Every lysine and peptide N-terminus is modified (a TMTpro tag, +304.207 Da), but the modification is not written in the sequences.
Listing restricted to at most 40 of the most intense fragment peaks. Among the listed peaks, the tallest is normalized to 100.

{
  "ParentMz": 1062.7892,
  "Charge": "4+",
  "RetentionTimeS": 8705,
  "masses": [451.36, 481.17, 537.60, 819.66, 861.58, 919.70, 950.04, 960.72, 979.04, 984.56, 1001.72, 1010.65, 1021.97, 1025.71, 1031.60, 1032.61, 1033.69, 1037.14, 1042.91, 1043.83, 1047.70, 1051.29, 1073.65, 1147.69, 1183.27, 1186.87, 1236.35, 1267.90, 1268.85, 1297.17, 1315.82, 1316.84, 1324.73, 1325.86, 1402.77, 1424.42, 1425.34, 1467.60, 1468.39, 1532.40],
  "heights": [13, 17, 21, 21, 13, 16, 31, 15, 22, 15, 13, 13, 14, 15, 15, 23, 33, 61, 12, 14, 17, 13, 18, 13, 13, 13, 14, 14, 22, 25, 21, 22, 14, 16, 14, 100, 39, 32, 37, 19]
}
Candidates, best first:
1. NLLTDVLLESPVDGWQVVEAQGEDNMETEHGSK (confidence 0.90)
Mods: only the fixed ones | Chemical formula: C171[13C]14H293N43[15N]4O64S | Theoretical neutral mass: 4247.1189 Da | Intensity explained: 25% | Bond coverage: 7 of 32 | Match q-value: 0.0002 | Source protein: Condensin-2 complex subunit G2 (NCAPG2, Q86XI2) | Location: 56-88 | Precursor neutral mass: 4247.128 Da
Peak labels: 1467.60 -> y24++; 1297.17 -> b21-H2O++; 1316.84 -> y21-H2O++; 1315.82 -> b9+; 819.66 -> y12++; 1325.86 -> y21++ or b22-H2O++; 960.72 -> b6+; 1402.77 -> b10+; 451.36 -> y1+; 861.58 -> y5+ or b5+; 1186.87 -> b8+; 1042.91 -> b16++

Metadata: Taxonomy: Homo sapiens. The sample: strain: HEK293T; material: cultured cells; extract: AHA-labelled newly synthesized proteins, streptavidin enrichment. Digestion was done with trypsin. Run on Orbitrap Fusion Lumos, fragmented with CID. MS2 resolution: low (0.5 m/z tolerance).